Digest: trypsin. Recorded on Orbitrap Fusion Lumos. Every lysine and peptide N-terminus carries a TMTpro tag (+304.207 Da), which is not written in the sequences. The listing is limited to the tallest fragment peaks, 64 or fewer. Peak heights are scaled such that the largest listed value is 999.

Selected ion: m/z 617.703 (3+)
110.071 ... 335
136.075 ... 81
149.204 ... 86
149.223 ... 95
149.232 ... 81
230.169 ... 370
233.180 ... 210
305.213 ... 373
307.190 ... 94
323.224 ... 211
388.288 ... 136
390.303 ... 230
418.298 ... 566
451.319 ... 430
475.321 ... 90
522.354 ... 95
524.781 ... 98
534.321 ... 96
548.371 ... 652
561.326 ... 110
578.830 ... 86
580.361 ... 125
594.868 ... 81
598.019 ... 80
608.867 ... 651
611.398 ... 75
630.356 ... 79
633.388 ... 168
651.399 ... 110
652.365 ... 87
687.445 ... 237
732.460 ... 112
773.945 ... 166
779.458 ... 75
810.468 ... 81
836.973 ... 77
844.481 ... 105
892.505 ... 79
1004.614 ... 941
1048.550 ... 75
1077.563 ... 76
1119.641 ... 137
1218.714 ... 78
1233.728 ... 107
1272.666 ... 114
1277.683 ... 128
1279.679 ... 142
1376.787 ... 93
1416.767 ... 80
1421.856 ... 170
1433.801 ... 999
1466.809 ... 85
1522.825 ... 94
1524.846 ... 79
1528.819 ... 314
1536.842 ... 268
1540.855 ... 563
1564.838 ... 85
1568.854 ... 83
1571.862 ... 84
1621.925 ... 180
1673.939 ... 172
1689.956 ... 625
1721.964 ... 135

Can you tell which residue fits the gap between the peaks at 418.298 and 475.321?
The separation is 57.023, consistent with glycine (G) at residue mass 57.021.

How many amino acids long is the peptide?
Length: 12 residues.

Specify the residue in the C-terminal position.
Lysine [K].

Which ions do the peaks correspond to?
305.213: intact tag, 390.303: a(1), 418.298: b(1), 451.319: y(1), 475.321: b(2), 548.371: y(2), 633.388: b(4), 652.365: b(10)++, 687.445: y(3)-NH3, 732.460: b(5), 1004.614: y(6), 1048.550: b(8), 1119.641: y(7), 1218.714: y(8), 1376.787: y(10), 1416.767: y(11)-NH3, 1433.801: y(11)

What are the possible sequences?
{"IGGTVDNSVRPK": "99%"}

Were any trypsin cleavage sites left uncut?
It has none.

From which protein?
Anoctamin-6 (Ano6, Q6P9J9), residues 898 to 909.

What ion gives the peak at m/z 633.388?
Ion: b(4). m/z: 633.388. Corresponds to the first 4 residues (IGGT), charge 1+.